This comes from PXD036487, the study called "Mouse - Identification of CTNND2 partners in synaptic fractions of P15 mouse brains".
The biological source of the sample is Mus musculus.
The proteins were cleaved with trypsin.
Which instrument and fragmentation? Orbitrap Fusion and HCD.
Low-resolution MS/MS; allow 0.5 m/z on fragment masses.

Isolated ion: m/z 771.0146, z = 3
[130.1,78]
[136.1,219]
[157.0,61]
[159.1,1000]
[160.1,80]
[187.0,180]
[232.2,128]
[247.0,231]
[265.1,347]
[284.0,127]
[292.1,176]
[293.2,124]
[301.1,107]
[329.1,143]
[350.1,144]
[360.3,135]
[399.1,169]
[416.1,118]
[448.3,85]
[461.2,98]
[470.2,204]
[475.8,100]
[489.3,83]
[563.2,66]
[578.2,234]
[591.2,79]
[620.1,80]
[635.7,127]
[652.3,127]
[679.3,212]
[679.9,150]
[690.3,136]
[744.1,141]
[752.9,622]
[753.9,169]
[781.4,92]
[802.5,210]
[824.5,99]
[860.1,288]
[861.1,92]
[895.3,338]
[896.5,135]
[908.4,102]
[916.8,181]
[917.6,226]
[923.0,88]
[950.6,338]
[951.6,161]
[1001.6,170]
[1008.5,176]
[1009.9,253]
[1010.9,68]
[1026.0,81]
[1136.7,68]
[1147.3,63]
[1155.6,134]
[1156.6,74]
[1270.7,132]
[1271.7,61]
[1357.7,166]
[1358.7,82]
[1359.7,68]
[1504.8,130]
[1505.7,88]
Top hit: EYWNDVFSDFLNEYEKGR (0.99)
PTMs: none | Molecular formula: C106H143N25O34 | Calculated monoisotopic mass: 2310.0229 Da | Matched intensity: 58% | Protein match: Mitochondrial tRNA-specific 2-thiouridylase 1 (Trmu, Q9DAT5) | Position in protein: 76-93
Assignments: 232.2: y2 +GR | 360.3: y3 +K | 489.3: y4 +E | 652.3: y5 +Y | 781.4: y6 +E | 895.3: y7 +N | 448.3: y7^2 | 1008.5: y8 +L | 1155.6: y9 +F | 578.2: y9^2 | 1270.7: y10 +D | 635.7: y10^2 | 1357.7: y11 +S | 679.3: y11^2 | 1504.8: y12 +F | 752.9: y12^2 | 802.5: y13^2 +V | 860.1: y14^2 +D | 916.8: y15^2 +N | 1009.9: y16^2 +W | 157.0: y1-H2O | 461.2: b3-H2O | 690.3: b5-H2O | 265.1: a2 | 136.1: imm. Y | 159.1: imm. W | 896.5: y7 iso1 | 1271.7: y10 iso1 | 1358.7: y11 iso1 | 1505.7: y12 iso1